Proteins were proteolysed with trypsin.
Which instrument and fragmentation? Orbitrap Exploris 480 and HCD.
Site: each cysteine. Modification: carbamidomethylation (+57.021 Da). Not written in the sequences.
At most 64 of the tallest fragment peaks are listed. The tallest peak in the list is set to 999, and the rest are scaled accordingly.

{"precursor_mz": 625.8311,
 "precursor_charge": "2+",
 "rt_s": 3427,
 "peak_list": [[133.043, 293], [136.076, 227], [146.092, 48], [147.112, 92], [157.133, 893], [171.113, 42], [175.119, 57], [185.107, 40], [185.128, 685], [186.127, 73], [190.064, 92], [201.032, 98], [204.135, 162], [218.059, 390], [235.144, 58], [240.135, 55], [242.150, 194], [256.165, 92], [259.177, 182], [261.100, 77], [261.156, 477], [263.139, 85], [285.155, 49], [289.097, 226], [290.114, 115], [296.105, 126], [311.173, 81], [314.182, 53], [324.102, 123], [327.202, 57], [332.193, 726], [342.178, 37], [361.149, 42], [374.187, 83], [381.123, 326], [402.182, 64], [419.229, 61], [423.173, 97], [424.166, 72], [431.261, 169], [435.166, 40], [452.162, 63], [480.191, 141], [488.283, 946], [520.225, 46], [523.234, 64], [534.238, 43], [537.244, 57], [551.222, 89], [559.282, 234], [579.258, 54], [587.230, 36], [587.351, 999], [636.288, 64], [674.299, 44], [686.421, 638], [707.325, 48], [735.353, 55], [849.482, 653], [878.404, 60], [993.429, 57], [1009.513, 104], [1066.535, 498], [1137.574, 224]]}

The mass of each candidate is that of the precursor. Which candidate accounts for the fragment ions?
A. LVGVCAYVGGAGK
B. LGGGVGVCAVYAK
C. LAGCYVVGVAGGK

Candidate C, LAGCYVVGVAGGK. b and y ions with a match: 5 for A, 4 for B and 15 for C.

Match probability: 0.99
Assigned peaks:
133.043: imm(C(cam))
136.076: imm(Y)
147.112: y1
157.133: a2
171.113: internal-VA
185.128: b2
190.064: internal-GC-CO
204.135: y2
218.059: internal-GC
235.144: internal-YV-CO
242.150: b3
256.165: internal-VVG
261.156: y3
263.139: internal-YV
285.155: internal-GVAG
289.097: internal-AGC
296.105: internal-CY-CO
314.182: y4-H2O
324.102: internal-CY
327.202: internal-VGVA
332.193: y4
374.187: a4
381.123: internal-GCY
402.182: b4
419.229: internal-YVVG
423.173: internal-CYV
431.261: y5
452.162: internal-AGCY
480.191: internal-GCYV
488.283: y6
587.351: y7
686.421: y8
849.482: y9
1009.513: y10
1066.535: y11
1137.574: y12